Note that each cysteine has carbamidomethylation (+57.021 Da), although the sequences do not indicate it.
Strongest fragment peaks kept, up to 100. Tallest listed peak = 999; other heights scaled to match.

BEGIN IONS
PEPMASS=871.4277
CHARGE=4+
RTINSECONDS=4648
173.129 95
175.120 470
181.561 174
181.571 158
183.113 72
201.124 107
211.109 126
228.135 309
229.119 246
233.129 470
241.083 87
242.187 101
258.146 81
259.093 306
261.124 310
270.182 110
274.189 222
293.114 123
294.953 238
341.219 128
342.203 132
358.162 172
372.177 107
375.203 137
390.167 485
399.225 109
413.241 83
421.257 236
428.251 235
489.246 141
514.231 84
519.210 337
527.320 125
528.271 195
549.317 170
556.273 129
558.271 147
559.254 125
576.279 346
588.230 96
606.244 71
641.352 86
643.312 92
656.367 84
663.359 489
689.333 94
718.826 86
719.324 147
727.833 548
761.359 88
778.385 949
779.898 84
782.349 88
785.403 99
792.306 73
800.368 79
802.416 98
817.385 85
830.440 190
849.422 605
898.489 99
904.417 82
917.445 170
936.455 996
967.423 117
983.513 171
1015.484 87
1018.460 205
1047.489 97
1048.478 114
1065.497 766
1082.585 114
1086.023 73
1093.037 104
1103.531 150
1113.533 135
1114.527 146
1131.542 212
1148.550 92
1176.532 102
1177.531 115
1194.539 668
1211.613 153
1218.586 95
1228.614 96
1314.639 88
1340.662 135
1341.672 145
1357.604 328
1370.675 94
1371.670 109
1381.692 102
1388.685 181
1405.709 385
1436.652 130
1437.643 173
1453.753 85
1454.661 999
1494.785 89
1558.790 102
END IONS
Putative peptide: LNFNSPGSSGGISK(+42.01)K(+42.01)VEELPYEESADNQFVR (confidence 0.90)
Mods: acetylation on K14 and acetylation on K15; Chemical formula: C152H232N40O54; Theoretical neutral mass: 3481.6638 Da; Protein: FACT complex subunit SPT16 (SPT16, P32558); Position in protein: 594-624; Taxon: Saccharomyces cerevisiae; Residues the ladder does not order: L1-N2, P6-S8, V16-L19
Peak labels: [(1454.661, "y12"), (936.455, "y8"), (778.385, "y6"), (1065.497, "y9"), (1194.539, "y10"), (849.422, "y7"), (727.833, "y12++"), (663.359, "y5"), (390.167, "internal PYE"), (233.129, "internal PY-CO"), (175.120, "y1"), (576.279, "b5"), (519.210, "internal PYEE"), (1357.604, "y11"), (261.124, "internal PY"), (228.135, "b2"), (259.093, "internal EE"), (229.119, "internal VE"), (421.257, "y3"), (428.251, "internal SK(+42.01)K(+42.01)"), (274.189, "y2"), (1131.542, "b12"), (1018.460, "b11"), (528.271, "internal K(+42.01)VEE"), (1388.685, "b14"), (1437.643, "y12-NH3"), (358.162, "internal VEE"), (549.317, "y4"), (1103.531, "b30+++"), (558.271, "b5-H2O"), (719.324, "y12-NH3++"), (1114.527, "b12-NH3"), (489.246, "b4"), (375.203, "b3"), (1113.533, "b12-H2O"), (1436.652, "y12-H2O"), (341.219, "internal K(+42.01)K(+42.01)"), (211.109, "b2-NH3"), (559.254, "b5-NH3"), (527.320, "internal SK(+42.01)K(+42.01)V"), (293.114, "internal YE"), (1177.531, "y10-H2O isotope"), (1048.478, "y9-NH3"), (270.182, "internal K(+42.01)V"), (399.225, "internal K(+42.01)VE"), (1371.670, "b14-H2O isotope"), (201.124, "internal IS"), (372.177, "internal EEL"), (1176.532, "y10-H2O"), (1558.790, "b15"), (242.187, "internal K(+42.01)V-CO"), (1047.489, "y9-H2O"), (173.129, "internal IS-CO"), (1218.586, "b13"), (1370.675, "b14-H2O"), (761.359, "y6-NH3"), (241.083, "internal EE-H2O"), (718.826, "y12-H2O++"), (817.385, "b8"), (779.898, "b15++"), (904.417, "b9"), (258.146, "internal SK(+42.01)"), (183.113, "internal IS-H2O"), (606.244, "internal PYEES")]

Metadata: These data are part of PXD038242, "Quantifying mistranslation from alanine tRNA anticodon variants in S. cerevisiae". The sample analysed here came from Saccharomyces cerevisiae. The study measures how much alanine is wrongly incorporated into yeast proteins when cells express one of 57 alanine tRNAs with altered anticodons. Each strain carries a single-copy plasmid with one tRNA variant under doxycycline induction, and the proteome is analysed by LC-MS/MS to detect substitutions of the codon-specified amino acid by alanine. The sample: material: cells; medium: medium lacking leucine and uracil. The proteins were cleaved with trypsin. Mass spectrometer: Orbitrap Eclipse. Fragmentation method: HCD.